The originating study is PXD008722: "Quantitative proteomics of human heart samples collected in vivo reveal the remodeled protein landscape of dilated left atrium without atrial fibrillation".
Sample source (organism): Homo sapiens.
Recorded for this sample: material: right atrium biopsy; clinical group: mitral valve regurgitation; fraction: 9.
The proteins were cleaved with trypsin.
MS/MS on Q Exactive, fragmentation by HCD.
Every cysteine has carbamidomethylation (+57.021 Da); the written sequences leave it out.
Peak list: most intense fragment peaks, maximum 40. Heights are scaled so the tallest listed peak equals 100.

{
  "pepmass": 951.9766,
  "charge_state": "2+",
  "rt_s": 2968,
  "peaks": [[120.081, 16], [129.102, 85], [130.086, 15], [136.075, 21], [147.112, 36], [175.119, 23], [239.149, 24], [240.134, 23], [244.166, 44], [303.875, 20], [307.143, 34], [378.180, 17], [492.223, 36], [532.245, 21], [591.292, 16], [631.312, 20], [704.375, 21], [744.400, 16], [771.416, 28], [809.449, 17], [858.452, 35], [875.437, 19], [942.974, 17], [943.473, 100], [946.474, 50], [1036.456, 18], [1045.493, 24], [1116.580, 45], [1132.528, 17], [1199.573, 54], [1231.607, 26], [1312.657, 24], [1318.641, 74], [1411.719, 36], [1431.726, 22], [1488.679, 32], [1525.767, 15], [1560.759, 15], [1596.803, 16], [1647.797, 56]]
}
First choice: ARGMELLSPEDLVNACK, firm
Formula: C79H135N23O27S2; Share of listed intensity explained: 43%; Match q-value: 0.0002; Observed mass: 1901.939 Da
Interpreted peaks:
ion	m/z
y1-H2O	129.10
y1-NH3	130.09
y1	147.11
y2	307.14
y3	378.18
y4	492.22
y5	591.29
y6	704.38
b7	771.42
b8	858.45
parent-H2O^2	942.97
y9	1045.49
y10	1132.53
b11	1199.57
b12	1312.66
b13	1411.72
b14	1525.77
b15	1596.80